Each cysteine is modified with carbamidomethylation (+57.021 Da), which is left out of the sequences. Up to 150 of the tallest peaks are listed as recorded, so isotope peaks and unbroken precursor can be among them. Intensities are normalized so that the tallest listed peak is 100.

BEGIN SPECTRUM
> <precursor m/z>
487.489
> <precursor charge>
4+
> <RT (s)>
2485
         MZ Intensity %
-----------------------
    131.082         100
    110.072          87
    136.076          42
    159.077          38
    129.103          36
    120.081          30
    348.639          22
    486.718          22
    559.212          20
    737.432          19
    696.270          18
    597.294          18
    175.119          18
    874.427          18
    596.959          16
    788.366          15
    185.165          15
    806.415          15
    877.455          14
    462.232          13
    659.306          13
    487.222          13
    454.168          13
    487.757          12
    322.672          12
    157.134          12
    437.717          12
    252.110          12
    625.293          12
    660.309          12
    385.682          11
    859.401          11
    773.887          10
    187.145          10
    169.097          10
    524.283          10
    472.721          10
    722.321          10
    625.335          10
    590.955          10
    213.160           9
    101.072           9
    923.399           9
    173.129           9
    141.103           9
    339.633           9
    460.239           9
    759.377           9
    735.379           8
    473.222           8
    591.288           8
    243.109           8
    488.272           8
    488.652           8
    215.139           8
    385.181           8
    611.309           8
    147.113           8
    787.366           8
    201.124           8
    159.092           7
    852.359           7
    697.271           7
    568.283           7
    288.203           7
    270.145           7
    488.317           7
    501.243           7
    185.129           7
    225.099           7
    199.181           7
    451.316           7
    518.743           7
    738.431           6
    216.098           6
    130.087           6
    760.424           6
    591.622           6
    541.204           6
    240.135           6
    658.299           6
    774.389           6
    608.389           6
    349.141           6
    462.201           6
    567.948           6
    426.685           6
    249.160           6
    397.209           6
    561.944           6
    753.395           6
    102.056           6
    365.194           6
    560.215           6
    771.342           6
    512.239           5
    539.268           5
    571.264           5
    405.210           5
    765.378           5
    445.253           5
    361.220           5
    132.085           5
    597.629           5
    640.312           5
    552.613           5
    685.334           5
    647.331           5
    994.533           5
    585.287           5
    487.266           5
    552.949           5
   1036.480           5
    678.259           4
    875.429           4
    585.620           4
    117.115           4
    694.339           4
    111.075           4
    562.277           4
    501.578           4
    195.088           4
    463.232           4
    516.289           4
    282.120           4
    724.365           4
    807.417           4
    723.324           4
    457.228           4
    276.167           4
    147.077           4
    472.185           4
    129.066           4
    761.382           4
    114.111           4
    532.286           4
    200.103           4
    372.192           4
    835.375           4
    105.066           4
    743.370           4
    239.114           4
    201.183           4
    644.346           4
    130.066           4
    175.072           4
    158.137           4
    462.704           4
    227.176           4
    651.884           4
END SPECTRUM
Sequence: SASSLNHTILAGVHSNDHS
ID confidence: 99%
Could also be: -
Modifications: none
Chemical formula: C80H127N27O30
Species: Homo sapiens
Measured neutral mass: 1945.927 Da
Residues whose order the peaks leave open: S1-A2, S4-L5, H7-I9, G12-V13, S15-D17, H18-S19
Peaks accounted for: 131.082 -> a2+, 110.072 -> imm. H, 159.077 -> b2+, 348.639 -> y6++, 559.212 -> y5+, 696.270 -> y6+, 597.294 -> y17+++ 13C, 596.959 -> y17+++, 454.168 -> y4-H2O+, 923.399 -> y9+, 339.633 -> y6-H2O++, 243.109 -> y2+, 852.359 -> y8+, 697.271 -> y6+ 13C, 568.283 -> y16+++ 13C, 501.243 -> y14+++, 225.099 -> y2-H2O+, 518.743 -> y10++, 541.204 -> y5-H2O+, 349.141 -> y6++ 13C, 462.201 -> y9++, 567.948 -> y16+++, 426.685 -> y8++, 365.194 -> int LNH, 560.215 -> y5+ 13C, 132.085 -> a2+ 13C, 597.629 -> y17+++ 13C2, 685.334 -> y13-H2O++, 1036.480 -> y10+, 678.259 -> y6-H2O+, 694.339 -> y13++, 111.075 -> imm. H 13C, 501.578 -> y14+++ 13C, 462.704 -> y9++ 13C

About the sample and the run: organism=Homo sapiens. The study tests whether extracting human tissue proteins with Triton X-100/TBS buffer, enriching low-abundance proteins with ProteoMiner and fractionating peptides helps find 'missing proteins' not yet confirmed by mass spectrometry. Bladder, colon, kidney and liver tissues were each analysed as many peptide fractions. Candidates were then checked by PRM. Conditions of this sample: material: kidney tissue; method: LC-MS/MS, Q Exactive HF. Fragmentation type: HCD.